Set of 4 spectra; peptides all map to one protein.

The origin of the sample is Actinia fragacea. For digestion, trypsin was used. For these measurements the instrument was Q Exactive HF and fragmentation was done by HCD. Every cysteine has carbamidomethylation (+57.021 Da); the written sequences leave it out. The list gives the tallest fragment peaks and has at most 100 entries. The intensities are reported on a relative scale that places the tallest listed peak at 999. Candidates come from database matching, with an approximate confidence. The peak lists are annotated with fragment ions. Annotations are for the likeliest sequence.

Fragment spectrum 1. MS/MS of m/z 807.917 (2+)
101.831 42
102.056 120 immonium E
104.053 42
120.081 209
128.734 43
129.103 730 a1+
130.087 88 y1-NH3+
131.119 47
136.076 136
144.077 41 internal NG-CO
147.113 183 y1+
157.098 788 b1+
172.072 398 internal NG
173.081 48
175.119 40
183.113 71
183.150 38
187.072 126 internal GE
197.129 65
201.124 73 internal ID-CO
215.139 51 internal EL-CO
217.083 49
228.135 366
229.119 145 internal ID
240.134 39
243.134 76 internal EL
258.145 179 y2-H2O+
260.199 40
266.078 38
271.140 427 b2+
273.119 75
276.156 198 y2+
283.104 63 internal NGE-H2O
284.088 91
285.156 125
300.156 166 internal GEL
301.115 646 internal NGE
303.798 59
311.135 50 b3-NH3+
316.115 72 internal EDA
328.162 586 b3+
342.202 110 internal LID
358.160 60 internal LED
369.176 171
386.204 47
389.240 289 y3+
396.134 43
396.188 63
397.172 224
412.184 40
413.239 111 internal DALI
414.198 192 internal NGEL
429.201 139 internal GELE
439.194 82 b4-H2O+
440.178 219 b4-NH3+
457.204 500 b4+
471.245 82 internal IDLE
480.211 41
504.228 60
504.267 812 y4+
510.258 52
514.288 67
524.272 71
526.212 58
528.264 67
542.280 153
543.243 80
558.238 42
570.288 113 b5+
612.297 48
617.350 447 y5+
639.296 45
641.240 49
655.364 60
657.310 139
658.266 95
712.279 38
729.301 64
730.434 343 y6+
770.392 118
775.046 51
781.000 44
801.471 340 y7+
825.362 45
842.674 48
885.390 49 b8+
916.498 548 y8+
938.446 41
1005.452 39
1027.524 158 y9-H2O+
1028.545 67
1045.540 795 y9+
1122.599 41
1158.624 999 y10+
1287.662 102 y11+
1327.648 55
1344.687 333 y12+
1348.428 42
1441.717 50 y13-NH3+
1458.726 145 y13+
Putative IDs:
1. (+43.01)-LNGELEDALIDLEK (confidence 0.85)

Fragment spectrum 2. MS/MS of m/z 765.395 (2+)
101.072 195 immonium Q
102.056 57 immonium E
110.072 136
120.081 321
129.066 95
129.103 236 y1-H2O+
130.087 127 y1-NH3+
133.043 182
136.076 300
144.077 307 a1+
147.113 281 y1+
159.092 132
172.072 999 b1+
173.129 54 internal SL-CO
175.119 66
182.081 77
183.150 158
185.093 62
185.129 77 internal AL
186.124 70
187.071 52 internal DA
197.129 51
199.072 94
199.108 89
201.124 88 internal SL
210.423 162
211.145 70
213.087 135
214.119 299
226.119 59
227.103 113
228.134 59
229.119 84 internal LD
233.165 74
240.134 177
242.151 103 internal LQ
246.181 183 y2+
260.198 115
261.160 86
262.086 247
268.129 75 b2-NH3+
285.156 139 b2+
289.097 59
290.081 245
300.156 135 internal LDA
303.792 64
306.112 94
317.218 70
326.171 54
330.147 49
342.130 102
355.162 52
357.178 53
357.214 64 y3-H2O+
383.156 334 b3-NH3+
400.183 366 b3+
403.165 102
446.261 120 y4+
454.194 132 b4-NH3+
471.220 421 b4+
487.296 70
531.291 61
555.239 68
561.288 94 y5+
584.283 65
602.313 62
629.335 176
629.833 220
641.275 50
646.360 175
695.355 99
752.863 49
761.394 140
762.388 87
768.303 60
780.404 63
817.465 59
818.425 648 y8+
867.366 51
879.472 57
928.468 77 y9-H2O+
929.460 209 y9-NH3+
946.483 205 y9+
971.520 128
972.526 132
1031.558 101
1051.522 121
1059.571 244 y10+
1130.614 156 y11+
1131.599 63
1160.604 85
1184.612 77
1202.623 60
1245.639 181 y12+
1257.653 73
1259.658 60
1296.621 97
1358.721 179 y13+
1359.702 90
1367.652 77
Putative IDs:
1. (+43.01)-QLDALQGSLDAEVK (confidence 0.90)

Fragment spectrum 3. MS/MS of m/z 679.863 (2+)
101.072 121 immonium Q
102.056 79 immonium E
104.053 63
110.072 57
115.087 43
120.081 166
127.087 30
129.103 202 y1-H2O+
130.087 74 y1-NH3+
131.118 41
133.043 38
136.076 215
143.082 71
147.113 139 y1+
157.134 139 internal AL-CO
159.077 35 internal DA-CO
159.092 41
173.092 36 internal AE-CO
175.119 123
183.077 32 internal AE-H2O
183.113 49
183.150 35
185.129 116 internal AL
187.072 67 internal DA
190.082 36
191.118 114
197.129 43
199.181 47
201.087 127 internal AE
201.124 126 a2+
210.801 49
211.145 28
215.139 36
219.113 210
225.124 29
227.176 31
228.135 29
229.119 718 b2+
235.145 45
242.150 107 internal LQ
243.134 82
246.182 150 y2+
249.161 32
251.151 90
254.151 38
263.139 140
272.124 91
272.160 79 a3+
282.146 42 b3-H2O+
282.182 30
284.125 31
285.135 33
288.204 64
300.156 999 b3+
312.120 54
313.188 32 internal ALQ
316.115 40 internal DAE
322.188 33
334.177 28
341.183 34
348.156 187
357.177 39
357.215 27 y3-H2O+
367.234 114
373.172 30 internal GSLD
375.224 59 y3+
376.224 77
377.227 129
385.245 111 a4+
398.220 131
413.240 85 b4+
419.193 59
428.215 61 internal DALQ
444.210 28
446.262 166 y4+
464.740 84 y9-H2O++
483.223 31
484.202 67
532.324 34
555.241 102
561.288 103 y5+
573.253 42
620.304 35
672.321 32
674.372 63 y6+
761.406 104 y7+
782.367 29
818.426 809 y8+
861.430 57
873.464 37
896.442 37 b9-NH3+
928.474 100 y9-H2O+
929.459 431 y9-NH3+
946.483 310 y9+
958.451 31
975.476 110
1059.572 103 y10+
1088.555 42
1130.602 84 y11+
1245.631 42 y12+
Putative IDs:
1. LDALQGSLDAEVK (confidence 0.99)

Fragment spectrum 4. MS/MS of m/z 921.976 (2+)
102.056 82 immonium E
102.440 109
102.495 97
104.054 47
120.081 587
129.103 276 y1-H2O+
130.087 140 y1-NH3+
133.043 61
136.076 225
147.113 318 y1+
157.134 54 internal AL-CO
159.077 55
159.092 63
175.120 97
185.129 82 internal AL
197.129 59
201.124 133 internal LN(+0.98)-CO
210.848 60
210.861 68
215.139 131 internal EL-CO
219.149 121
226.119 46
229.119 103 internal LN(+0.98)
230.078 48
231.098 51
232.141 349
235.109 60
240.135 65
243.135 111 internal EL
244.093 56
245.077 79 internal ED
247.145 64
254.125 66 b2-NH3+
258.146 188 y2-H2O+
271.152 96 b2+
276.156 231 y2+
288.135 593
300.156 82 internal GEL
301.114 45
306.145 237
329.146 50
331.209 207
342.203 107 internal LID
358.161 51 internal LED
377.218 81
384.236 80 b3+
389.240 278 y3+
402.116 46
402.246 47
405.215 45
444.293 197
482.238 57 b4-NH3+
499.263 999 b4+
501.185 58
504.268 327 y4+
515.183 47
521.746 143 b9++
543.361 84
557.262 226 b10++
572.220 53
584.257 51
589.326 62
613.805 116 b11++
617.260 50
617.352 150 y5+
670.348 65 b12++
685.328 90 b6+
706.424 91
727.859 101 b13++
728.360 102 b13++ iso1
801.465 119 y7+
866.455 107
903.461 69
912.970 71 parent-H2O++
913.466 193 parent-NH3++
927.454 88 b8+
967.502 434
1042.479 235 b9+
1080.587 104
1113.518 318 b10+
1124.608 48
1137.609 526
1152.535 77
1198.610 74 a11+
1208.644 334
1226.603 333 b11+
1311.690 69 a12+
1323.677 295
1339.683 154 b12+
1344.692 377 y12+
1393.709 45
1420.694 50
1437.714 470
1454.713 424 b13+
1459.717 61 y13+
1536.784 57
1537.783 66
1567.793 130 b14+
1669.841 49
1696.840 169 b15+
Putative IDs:
1. NRLN(+0.98)GELEDALIDLEK (confidence 0.99)

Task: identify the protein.
Myosin heavy chain, striated muscle-like isoform X1 (LOC116299520, A0A6P8IE54, Actinia tenebrosa).